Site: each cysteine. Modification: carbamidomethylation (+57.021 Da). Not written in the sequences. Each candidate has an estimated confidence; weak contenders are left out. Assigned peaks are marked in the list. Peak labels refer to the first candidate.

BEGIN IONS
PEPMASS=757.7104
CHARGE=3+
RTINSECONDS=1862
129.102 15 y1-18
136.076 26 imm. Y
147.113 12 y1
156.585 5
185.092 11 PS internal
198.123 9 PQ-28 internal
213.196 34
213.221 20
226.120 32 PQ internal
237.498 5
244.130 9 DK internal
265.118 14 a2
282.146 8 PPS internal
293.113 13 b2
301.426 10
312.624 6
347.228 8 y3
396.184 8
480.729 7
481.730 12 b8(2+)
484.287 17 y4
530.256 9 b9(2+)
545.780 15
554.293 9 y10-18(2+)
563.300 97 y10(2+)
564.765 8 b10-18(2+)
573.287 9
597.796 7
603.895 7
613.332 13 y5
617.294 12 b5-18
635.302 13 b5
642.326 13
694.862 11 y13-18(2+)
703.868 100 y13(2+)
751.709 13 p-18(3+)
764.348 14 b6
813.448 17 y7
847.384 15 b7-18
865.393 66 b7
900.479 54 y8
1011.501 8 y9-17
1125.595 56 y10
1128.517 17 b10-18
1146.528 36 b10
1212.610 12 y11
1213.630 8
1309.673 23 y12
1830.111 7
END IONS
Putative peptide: YEDKVETPPSPQSTVEHTVK
How sure: secure
Not ruled out: n/a
Modified residues: none | Chemical formula: C99H155N25O36 | Calculated mass: 2270.1067 Da | Cleavages seen: 13 of 19 | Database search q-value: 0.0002 | From protein: protein-tyrosine-phosphatase (LOC569071, A0A8M3ANF4) | Residues: 142-161 | Neutral mass: 2270.109 Da | Order not fixed by the main ion series: Y1-E2, D3-V5, P11-Q12, T14-V15, T18-V19

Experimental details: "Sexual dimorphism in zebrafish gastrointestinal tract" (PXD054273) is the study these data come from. Species: Danio rerio. Recorded for this sample: material: gastrointestinal tract. Cleaved with trypsin. Instrument used: Q Exactive HF. Fragmentation used: HCD.